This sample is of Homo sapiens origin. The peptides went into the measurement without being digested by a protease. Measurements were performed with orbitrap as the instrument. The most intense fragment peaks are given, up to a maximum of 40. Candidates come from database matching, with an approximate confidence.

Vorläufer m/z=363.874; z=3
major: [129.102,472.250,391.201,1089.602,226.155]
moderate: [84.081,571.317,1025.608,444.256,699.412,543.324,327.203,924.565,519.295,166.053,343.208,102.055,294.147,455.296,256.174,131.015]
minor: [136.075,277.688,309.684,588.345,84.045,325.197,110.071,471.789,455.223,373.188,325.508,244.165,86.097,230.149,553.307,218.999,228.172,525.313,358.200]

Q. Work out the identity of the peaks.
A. 166.053 y1 | 294.147 y2 | 391.201 y3 | 519.295 y4 | 309.684 y5(2+) | 256.174 b2 | 343.208 b3 | 472.250 b4 | 571.317 b5 | 699.412 b6 | 924.565 b8 | 230.149 y2-CH4SO | 327.203 y3-CH4SO | 373.188 y3-H2O | 455.296 y4-CH4SO | 277.688 y5-CH4SO(2+) | 325.197 b3-H2O | 455.223 b4-NH3 | 553.307 b5-H2O | 444.256 a4 | 543.324 a5 | 358.200 parent-NH3(3+) | 1089.602 parent | 226.155 internal KP | 228.172 internal VK | 84.045 Imm-E-H2O | 84.081 Imm-K-NH3 | 102.055 Imm-E

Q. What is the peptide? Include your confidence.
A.
* RVSEVKPKM(+15.99), 99%

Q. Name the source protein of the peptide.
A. DNA replication licensing factor MCM7 (MCM7, P33993), residues 169 to 177.

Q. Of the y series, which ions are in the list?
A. y1, y2, y3, y4 and y5.

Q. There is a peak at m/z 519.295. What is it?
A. At m/z 519.295: y4, corresponding to the last 4 residues (KPKM), charge 1+.